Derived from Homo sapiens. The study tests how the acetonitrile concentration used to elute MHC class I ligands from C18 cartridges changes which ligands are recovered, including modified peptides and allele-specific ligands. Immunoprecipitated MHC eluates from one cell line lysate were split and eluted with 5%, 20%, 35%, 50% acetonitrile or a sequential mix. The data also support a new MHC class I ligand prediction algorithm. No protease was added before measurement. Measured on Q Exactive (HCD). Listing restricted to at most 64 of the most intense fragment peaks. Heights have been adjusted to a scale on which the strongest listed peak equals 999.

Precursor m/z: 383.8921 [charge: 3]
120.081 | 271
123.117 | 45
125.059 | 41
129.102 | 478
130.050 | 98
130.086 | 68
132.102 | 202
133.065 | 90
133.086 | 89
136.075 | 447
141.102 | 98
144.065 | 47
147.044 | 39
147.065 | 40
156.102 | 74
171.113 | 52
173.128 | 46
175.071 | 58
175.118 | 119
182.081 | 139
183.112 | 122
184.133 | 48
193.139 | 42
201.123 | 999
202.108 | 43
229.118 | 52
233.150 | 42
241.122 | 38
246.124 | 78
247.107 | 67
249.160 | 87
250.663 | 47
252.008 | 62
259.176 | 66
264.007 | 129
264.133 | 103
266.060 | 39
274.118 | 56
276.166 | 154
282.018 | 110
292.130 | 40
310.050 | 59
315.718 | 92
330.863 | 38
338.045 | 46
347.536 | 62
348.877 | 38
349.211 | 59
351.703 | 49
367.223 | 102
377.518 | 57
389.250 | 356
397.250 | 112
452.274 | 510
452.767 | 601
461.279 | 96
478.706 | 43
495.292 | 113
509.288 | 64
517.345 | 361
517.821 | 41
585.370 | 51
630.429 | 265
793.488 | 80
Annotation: 175.12 = y1 +R | 276.17 = y2 +T | 389.25 = y3 +I | 517.35 = y4 +K | 259.18 = y4++ | 630.43 = y5 +I | 315.72 = y5++ | 793.49 = y6 +Y | 397.25 = y6++ | 461.28 = y7++ +Q | 517.82 = y8++ +L | 229.12 = b2 +DL | 250.66 = y4-NH3++ | 452.27 = y7-H2O++ | 452.77 = y7-NH3++ | 201.12 = a2 | 264.13 = internal-QY-CO | 292.13 = internal-QY | 136.08 = imm(Y)
Ranked matches:
#1 DLQYIKITR (99%)
Formula: C52H88N14O15 | Monoisotopic mass: 1148.6554 Da | Precursor mass error: -0.8 ppm | Matched intensity: 55% | Backbone bonds with an ion: 8 of 8